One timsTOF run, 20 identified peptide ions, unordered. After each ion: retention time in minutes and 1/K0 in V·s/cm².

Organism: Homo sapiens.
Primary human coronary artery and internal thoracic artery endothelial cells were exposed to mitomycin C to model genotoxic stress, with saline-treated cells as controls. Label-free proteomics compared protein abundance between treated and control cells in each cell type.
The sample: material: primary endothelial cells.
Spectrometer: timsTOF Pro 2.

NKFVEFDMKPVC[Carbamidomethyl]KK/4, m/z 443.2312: 20.3 min, 1/K0 0.746
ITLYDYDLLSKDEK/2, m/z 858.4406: 39.8 min, 1/K0 1.159
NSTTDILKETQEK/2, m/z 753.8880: 16.7 min, 1/K0 1.049
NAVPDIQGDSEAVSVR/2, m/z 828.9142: 25.2 min, 1/K0 1.040
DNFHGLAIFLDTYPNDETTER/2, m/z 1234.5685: 54.9 min, 1/K0 1.275
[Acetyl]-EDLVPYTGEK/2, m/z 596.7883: 12.9 min, 1/K0 0.924
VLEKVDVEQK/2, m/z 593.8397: 11.8 min, 1/K0 0.947
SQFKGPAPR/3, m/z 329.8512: 7.8 min, 1/K0 0.694
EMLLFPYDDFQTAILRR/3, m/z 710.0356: 59.4 min, 1/K0 0.929
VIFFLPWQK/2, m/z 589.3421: 59.5 min, 1/K0 0.867
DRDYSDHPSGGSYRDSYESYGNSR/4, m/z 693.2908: 10.8 min, 1/K0 0.944
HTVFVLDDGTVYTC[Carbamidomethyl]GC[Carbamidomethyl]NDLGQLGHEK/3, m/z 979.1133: 41.3 min, 1/K0 1.125
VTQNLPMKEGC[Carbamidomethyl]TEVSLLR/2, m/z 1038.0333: 32.9 min, 1/K0 1.193
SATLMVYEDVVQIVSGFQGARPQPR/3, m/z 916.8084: 62.4 min, 1/K0 1.109
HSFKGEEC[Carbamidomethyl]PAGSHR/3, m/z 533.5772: 5.9 min, 1/K0 0.829
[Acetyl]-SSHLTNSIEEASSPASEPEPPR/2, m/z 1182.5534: 38.8 min, 1/K0 1.232
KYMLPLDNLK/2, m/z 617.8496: 34.1 min, 1/K0 0.957
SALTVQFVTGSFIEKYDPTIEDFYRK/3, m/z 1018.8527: 58.9 min, 1/K0 1.090
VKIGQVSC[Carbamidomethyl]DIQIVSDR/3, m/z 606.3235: 32.5 min, 1/K0 0.844
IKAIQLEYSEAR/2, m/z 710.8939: 22.2 min, 1/K0 1.008